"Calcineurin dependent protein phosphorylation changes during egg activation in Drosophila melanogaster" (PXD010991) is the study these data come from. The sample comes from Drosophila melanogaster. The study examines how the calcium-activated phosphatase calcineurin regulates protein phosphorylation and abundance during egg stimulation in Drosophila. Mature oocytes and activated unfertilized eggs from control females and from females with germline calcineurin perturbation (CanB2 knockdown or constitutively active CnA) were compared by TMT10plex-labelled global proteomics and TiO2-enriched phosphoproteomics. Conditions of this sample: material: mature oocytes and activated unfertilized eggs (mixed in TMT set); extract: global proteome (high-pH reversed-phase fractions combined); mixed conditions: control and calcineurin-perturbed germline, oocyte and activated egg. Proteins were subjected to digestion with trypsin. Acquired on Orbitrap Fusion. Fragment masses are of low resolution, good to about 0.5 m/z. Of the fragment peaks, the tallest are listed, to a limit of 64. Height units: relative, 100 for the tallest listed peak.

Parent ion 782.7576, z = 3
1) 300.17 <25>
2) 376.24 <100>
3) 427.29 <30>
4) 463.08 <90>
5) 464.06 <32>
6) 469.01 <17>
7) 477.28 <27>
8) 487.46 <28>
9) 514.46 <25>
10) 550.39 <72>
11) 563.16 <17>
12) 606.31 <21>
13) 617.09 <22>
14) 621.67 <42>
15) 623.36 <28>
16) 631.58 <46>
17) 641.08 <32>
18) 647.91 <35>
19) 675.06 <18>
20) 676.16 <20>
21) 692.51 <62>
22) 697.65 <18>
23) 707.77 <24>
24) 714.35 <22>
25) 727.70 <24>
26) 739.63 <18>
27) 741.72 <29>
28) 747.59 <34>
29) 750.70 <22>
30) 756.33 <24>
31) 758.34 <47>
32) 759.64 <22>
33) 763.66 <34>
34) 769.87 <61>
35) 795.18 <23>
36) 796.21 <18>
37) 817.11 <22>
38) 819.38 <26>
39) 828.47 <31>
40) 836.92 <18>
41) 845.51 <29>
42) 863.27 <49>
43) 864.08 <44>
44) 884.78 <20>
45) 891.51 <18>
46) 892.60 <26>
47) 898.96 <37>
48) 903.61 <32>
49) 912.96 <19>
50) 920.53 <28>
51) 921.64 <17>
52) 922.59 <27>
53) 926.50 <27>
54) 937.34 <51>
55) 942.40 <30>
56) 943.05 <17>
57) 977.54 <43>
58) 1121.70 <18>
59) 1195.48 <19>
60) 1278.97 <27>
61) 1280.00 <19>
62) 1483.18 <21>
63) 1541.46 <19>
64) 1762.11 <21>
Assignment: (tmt)-SAVSALSSTSSAFGTAAASSK(tmt)
Match probability: 99%
Chemical formula: C94[13C]8H170N24[15N]2O36
Monoisotopic mass: 2345.2480 Da
Backbone bonds with an ion: 10 of 20
Residues whose order the peaks leave open: S1-V3, S4-L6, T9-T15
Fragment annotation:
- 376.24: y1
- 463.08: y2
- 550.39: y3
- 621.67: y4
- 692.51: y5
- 763.66: y6
- 707.77: y13(2+)
- 795.18: y15(2+)
- 487.46: b3
- 758.34: b6
- 845.51: b7
- 863.27: b17(2+)
- 898.96: b18(2+)
- 942.40: b19(2+)
- 464.06: y2 13C